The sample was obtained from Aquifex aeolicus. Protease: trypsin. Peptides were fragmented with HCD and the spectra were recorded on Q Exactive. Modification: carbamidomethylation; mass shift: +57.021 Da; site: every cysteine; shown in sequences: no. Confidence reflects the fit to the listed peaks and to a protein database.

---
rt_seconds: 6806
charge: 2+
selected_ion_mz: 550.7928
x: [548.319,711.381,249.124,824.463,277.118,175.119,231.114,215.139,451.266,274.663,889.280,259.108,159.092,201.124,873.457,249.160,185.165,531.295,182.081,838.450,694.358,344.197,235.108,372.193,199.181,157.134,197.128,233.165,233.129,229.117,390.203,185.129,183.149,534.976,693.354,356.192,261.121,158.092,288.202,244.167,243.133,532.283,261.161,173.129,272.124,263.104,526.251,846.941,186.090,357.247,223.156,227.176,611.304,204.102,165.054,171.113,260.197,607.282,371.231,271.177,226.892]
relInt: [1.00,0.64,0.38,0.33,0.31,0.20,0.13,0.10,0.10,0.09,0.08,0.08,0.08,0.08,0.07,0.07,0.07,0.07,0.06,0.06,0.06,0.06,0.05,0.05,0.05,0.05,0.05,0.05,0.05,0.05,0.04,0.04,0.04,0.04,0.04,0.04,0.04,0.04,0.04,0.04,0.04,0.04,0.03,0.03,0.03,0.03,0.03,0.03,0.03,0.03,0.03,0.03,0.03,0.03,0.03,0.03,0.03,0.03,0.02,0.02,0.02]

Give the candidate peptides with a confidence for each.
EFIYPYLR
Conf.: 99%

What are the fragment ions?
175.119 is y(1); 288.202 is y(2); 451.266 is y(3); 548.319 is y(4); 274.663 is y(4)++; 711.381 is y(5); 356.192 is y(5)++; 824.463 is y(6); 277.118 is b(2); 390.203 is b(3); 158.092 is y(1)-NH3; 271.177 is y(2)-NH3; 531.295 is y(4)-NH3; 694.358 is y(5)-NH3; 259.108 is b(2)-H2O; 372.193 is b(3)-H2O; 249.124 is a(2); 233.129 is int(YP-CO); 233.165 is int(FI-CO); 261.121 is int(YP); 261.161 is int(FI)

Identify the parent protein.
Protease I (pfpI, O66869), residues 16 to 23.

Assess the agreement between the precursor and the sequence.
+0.7 ppm, based on a calculated m/z of 550.7924.

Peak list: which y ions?
y1, y2, y3, y4, y5 and y6.